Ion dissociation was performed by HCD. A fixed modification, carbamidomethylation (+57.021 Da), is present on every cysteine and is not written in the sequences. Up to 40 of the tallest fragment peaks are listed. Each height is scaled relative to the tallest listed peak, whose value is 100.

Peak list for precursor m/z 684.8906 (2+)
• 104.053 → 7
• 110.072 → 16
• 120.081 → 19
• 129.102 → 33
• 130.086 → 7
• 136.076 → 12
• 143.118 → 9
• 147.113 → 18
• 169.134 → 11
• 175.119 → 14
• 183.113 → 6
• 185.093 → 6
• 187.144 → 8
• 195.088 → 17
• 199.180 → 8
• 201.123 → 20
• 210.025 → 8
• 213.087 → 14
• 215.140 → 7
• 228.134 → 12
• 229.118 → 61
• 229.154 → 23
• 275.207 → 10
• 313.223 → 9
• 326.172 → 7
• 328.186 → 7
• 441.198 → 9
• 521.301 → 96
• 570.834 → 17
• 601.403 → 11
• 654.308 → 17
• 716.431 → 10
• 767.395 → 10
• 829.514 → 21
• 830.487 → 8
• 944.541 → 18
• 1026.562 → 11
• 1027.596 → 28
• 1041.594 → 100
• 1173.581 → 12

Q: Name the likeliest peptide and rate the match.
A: LDVPDLDNVIKK, probability 0.99

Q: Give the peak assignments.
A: 129.102 y1-H2O, 130.086 y1-NH3, 147.113 y1, 185.093 int(PD-CO), 201.123 a2, 213.087 int(PD), 229.118 b2, 275.207 y2, 326.172 int(PDL), 328.186 b3, 441.198 int(PDLD), 521.301 y9(2+), 570.834 y10(2+), 601.403 y5, 654.308 int(PDLDNV), 716.431 y6, 829.514 y7, 944.541 y8, 1041.594 y9